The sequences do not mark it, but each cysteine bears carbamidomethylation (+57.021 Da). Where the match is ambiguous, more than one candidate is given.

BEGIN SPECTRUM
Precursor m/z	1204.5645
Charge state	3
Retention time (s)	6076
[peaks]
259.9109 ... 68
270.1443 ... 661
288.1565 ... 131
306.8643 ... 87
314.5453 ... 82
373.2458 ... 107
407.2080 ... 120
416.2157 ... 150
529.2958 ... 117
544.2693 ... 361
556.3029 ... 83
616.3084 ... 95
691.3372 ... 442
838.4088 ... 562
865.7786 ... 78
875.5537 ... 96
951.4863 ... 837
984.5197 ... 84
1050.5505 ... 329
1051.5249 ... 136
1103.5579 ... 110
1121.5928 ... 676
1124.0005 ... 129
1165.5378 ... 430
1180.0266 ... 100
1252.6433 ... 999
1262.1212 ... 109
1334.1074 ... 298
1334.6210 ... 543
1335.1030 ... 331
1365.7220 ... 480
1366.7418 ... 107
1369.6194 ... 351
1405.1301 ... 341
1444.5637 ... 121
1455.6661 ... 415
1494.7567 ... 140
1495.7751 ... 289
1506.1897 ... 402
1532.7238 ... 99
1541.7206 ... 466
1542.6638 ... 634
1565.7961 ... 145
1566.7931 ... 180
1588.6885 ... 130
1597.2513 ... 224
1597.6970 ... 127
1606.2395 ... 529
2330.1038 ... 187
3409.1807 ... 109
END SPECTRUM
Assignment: ISSIQ[Deamidated]ATTAAGSGHPTSCCSAAEIMAVLFFHTMR
Assignment confidence: about even
Next best: ISSIQATTAAGSGHPTSCCSAAEIMAVLFFHTMR with an M+1 precursor [less likely]
Protein's organism: Homo sapiens
Assigned peaks, assuming the first: b3-H2O = 270.1443; b3 = 288.1565; y3 = 407.2080; y4 = 544.2693; y5 = 691.3372; y6 = 838.4088; y7 = 951.4863; y8 = 1050.5505; y9 = 1121.5928; b23++ = 1124.0005; y10 = 1252.6433; y24++ = 1334.1074; y11 = 1365.7220; y25++ = 1369.6194; y26++ = 1405.1301; y27++ = 1455.6661; y12 = 1494.7567; y28++ = 1506.1897; y29-H2O++ = 1532.7238; y29++ = 1541.7206; y13 = 1565.7961; y13 M+1 = 1566.7931; y30-H2O++ = 1597.2513; y30-NH3++ = 1597.6970; y30++ = 1606.2395

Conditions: The material is from Homo sapiens. Recorded for this sample: material: lung tissue; clinical group: lung adenocarcinoma tumor; method: nanoLC-MS/MS, Q Exactive Plus, data-dependent, label-free. Proteolysis was carried out with trypsin. Spectra were acquired by HCD fragmentation.